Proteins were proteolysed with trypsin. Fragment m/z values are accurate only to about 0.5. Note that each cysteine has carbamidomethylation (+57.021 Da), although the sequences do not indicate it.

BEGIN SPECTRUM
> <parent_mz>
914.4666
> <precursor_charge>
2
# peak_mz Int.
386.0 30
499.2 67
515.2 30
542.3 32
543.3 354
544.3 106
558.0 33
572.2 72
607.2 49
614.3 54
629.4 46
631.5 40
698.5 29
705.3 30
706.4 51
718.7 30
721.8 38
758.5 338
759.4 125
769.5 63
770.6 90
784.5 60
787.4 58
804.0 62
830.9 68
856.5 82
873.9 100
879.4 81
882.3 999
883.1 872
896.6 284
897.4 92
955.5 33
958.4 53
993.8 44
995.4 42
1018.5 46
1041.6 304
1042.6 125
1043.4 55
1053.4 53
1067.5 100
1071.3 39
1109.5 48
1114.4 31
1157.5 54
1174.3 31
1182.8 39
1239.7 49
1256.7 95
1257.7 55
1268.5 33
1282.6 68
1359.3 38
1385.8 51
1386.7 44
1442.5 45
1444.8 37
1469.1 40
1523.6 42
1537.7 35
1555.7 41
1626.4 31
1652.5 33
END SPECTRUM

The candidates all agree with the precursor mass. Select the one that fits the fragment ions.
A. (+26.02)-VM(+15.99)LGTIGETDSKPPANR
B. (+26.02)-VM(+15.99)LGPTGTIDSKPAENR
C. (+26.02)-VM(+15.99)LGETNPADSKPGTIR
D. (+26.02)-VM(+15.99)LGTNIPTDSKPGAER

C, that is, (+26.02)-VM(+15.99)LGETNPADSKPGTIR. Matched b and y ion counts: 11 for A, 9 for B, 15 for C and 7 for D.

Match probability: 90%
Identified fragments:
y5	543.3
b5	572.2
y7	758.5
b7	787.4
y8-NH3 or a8	856.5
b9	955.5
y10	1041.6
y10 13C	1042.6
b10-NH3	1053.4
b11	1157.5
y12-NH3	1239.7
y12	1256.7
y12 13C	1257.7
b12-NH3	1268.5
y13	1385.8
y13 13C	1386.7